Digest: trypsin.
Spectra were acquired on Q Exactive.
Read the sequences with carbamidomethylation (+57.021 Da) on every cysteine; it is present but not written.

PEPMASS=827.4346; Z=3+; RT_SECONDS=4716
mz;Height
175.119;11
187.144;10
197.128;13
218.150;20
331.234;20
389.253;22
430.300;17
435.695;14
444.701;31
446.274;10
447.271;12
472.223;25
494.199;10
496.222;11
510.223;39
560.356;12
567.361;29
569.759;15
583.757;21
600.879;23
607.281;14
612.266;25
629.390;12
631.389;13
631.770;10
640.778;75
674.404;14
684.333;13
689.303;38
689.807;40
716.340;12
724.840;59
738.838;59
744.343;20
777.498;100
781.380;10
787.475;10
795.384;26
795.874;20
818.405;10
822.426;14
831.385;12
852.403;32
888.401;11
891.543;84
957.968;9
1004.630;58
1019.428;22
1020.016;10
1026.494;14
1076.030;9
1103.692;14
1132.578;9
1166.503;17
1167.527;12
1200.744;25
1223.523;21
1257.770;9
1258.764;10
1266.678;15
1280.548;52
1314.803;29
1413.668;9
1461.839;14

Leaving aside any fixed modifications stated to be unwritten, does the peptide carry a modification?
Nope.

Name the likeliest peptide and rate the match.
1) GPSHDLHSGMFGGPVLNPIHVLAK | 99%

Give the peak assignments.
777.498 (y7) | 891.543 (y8) | 640.778 (b13²⁺) | 738.838 (b15²⁺) | 1004.630 (y9) | 1280.548 (b13) | 689.807 (b14²⁺+i) | 510.223 (b10²⁺) | 689.303 (b14²⁺) | 852.403 (b17²⁺) | 444.701 (b9²⁺) | 1314.803 (y13) | 567.361 (y5) | 795.384 (b16²⁺) | 1200.744 (y11) | 612.266 (b12²⁺) | 600.879 (y11²⁺) | 1019.428 (b10) | 389.253 (y7²⁺) | 583.757 (b11²⁺) | 1223.523 (b12) | 331.234 (y3) | 744.343 (b7) | 218.150 (y2) | 1166.503 (b11) | 430.300 (y4) | 1103.692 (y10) | 607.281 (b6) | 435.695 (b9-H2O²⁺) | 631.389 (int. PIHVLA) | 197.128 (int. PV) | 560.356 (int. PIHVL) | 629.390 (y12²⁺) | 447.271 (int. PIHV) | 888.401 (b9) | 494.199 (b5) | 1258.764 (y12+i) | 446.274 (y8²⁺) | 631.770 (b13-H2O²⁺) | 1257.770 (y12)